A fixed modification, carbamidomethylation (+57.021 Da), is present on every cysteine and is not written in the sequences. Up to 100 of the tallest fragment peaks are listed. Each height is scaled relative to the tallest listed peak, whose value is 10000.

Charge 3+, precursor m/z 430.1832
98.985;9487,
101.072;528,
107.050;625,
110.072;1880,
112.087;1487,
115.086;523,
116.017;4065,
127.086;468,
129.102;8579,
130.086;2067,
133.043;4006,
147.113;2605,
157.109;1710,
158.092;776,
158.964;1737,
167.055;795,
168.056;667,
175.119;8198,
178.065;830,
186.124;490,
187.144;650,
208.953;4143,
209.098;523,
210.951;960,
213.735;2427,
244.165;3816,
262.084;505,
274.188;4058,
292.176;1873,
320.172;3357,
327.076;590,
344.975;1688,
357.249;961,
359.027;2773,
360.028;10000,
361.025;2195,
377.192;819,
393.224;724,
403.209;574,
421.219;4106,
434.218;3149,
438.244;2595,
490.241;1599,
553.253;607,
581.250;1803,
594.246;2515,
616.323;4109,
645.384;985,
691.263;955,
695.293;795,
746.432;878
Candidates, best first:
#1 RYTCNCCVR: 99%
Modified residues: only the fixed ones
Chemical formula: C49H81N19O16S3
Calculated mass: 1287.5271 Da
Mass error: +0.5 ppm
Intensity explained: 35%
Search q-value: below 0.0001
Taxon: Dreissena polymorpha
Observed mass: 1287.528 Da
Residues the ladder does not order: R1-Y2
Peak labels: 175.119 = y1, 274.188 = y2, 434.218 = y3, 594.246 = y4, 320.172 = b2, 421.219 = b3, 581.250 = b4, 695.293 = b5, 157.109 = y1-H2O, 158.092 = y1-NH3, 209.098 = y3-NH3^2, 691.263 = y5-NH3, 403.209 = b3-H2O, 292.176 = a2, 393.224 = a3, 553.253 = a4, 112.087 = imm(R-NH3), 133.043 = imm(C(cam))

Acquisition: Species of origin: Dreissena polymorpha. Proteins were subjected to digestion with trypsin. Recorded on Q Exactive HF.